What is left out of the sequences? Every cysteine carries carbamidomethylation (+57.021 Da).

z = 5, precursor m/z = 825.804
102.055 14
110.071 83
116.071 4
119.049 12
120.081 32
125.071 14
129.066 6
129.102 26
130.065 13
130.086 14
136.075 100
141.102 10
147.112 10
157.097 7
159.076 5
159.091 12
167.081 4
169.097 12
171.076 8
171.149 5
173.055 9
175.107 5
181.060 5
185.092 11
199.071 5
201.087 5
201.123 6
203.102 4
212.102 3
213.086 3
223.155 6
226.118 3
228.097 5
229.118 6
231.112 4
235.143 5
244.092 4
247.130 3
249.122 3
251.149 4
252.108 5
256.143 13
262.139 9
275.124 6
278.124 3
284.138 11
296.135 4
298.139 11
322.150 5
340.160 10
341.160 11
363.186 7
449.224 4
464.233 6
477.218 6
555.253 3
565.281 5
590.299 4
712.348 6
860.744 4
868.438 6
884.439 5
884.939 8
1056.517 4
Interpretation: TTHHISVHNSKDPAEIPWGVDGAEYVVESTGVFTTTDK
Posterior probability: 90%
PTMs: none | Chemical formula: C182H274N48O62 | Share of listed intensity explained: 85% | Backbone bonds with an ion: 13 of 37 | Residues the ladder does not order: S6-I16, P17-E28, S29-T30, G31-V32
Assignments:
imm. Y: 136.075
imm. H: 110.071
imm. F: 120.081
y1-H2O+: 129.102
y1-NH3+: 130.086
imm. E: 102.055
internal-PW-CO: 256.143
imm. W: 159.091
internal-PA: 169.097
internal-PAE: 298.139
internal-PWG: 341.160
internal-PW: 284.138
b2-H2O+: 185.092
b3+: 340.160
y1+: 147.112
internal-PA-CO: 141.102
y2+: 262.139
internal-DG: 173.055
b16++ isotope: 884.939
y3+: 363.186
internal-GV: 157.097
internal-VE: 229.118
b4+: 477.218
internal-GA: 129.066
internal-HI-CO: 223.155
y4+: 464.233
internal-IS: 201.123
internal-HH: 275.124
y8+: 868.438
y6+: 712.348
internal-AE: 201.087
b16++: 884.439
b3-H2O+: 322.150
a2+: 175.107
internal-TG: 159.076
y5+: 565.281
internal-HN: 252.108
internal-DGA: 244.092
b5+: 590.299
a4+: 449.224
internal-HI: 251.149
internal-FT-H2O: 231.112
y10+: 1056.517
b2+: 203.102
internal-HH-CO: 247.130
internal-FT: 249.122
internal-PWGVD: 555.253
internal-DP: 213.086

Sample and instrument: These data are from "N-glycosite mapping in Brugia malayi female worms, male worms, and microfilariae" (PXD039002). The sample is from Brugia malayi. The sample: material: whole worms; time: adult male; treatment: PNGase F deglycosylation in 18O water; extract: total tryptic peptides (no enrichment). Digestion: trypsin. Instrument | Q Exactive.